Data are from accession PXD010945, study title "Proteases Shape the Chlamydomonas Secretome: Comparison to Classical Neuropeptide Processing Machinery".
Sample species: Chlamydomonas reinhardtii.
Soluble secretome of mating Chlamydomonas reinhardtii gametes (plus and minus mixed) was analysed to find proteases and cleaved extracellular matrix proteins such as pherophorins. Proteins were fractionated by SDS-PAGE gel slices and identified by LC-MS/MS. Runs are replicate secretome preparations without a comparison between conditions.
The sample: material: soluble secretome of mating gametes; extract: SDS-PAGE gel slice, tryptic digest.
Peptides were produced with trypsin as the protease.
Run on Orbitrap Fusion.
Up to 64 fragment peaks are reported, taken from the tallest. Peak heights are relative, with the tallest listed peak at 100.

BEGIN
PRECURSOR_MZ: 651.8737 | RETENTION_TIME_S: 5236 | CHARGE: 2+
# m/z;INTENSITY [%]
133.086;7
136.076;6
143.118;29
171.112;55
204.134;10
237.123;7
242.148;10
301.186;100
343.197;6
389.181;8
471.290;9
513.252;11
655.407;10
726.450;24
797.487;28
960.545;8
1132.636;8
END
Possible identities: {"VAATYAAALGLPGK": "99%"}
Modified residues: none | Molecular formula: C60H99N15O17 | Calculated monoisotopic mass: 1301.7343 Da | Precursor error: -1.1 ppm | Explained intensity: 90% | Bond coverage: 9 of 13 | From protein: Pherophorin domain-containing protein (CHLRE_11g468362v5, A0A2K3D850) | Organism: Chlamydomonas reinhardtii | Neutral mass: 1301.733 Da
Fragment matches:
* 301.186 = y3
* 171.112 = b2
* 143.118 = a2
* 797.487 = y9
* 726.450 = y8
* 242.148 = b3
* 204.134 = y2
* 655.407 = y7
* 471.290 = y5
* 960.545 = y10
* 1132.636 = y12
* 343.197 = b4
* 136.076 = Y immonium